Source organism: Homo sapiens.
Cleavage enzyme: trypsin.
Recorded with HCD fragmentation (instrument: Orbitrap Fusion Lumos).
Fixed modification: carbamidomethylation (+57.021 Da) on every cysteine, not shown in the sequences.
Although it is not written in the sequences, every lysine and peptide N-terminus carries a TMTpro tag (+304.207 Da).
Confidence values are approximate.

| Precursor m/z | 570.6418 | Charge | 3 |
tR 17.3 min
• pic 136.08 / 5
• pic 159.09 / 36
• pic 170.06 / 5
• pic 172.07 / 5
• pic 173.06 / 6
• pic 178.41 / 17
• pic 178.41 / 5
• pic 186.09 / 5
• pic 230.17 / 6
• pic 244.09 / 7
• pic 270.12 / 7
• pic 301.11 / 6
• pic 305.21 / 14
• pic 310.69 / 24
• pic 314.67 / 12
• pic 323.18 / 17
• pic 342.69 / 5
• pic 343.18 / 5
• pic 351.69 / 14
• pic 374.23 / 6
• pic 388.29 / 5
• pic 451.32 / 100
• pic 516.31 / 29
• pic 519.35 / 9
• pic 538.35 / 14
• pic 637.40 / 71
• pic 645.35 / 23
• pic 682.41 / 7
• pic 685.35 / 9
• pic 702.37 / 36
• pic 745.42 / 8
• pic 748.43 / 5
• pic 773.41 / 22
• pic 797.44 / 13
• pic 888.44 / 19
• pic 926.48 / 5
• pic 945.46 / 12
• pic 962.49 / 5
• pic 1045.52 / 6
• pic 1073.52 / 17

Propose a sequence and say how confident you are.
PNEGADGQWK - 99%

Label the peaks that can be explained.
* 159.09 = imm. W
* 173.06 = DG internal
* 186.09 = GQ internal
* 244.09 = NE internal
* 301.11 = NEG internal
* 305.21 = cleaved tag
* 310.69 = y2-NH3(2+)
* 451.32 = y1
* 516.31 = b2
* 637.40 = y2
* 645.35 = b3
* 685.35 = b4-NH3
* 702.37 = b4
* 745.42 = a5
* 748.43 = y3-NH3
* 773.41 = b5
* 888.44 = b6
* 945.46 = b7
* 1045.52 = a8
* 1073.52 = b8

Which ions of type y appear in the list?
y1 and y2.

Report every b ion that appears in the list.
b2, b3, b4, b5, b6, b7 and b8.